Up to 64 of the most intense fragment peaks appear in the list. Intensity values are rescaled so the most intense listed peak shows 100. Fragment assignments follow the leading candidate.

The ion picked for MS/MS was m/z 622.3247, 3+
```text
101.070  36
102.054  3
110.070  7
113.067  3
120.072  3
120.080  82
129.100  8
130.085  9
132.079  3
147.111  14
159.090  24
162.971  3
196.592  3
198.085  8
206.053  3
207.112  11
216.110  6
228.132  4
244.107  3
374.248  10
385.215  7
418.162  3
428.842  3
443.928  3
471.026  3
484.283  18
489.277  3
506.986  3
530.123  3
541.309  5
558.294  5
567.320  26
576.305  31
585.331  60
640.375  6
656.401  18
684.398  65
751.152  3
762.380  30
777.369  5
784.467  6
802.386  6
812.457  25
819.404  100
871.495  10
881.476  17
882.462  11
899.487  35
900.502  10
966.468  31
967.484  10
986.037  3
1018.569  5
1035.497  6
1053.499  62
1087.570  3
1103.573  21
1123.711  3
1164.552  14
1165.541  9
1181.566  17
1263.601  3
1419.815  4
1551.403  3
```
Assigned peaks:
imm(Q) 101.07
imm(F) 120.08
y1-18 129.10
y1-17 130.09
y1 147.11
imm(W) 159.09
internal GW-28 216.11
internal VQ 228.13
internal GW 244.11
y3 374.25
b3 385.22
b4 484.28
y4 489.28
y5-18 558.29
b5-18 567.32
y5 576.31
b5 585.33
a6 656.40
b6 684.40
y6 762.38
y7-17 802.39
b7 812.46
y7 819.40
a8 871.50
b8-18 881.48
b8-17 882.46
b8 899.49
y8 966.47
y9-18 1035.50
y9 1053.50
b10 1103.57
y10 1181.57
y11-17 1263.60
Sequence: RLDVTVQSFGWSDRAK (99%)
PTMs: none; Chemical formula: C82H129N25O25; Precursor error: -3.7 ppm; Bond coverage: 12 of 15

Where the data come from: Sampled organism(s): Homo sapiens. The digest was prepared with trypsin. Fragmentation type: HCD.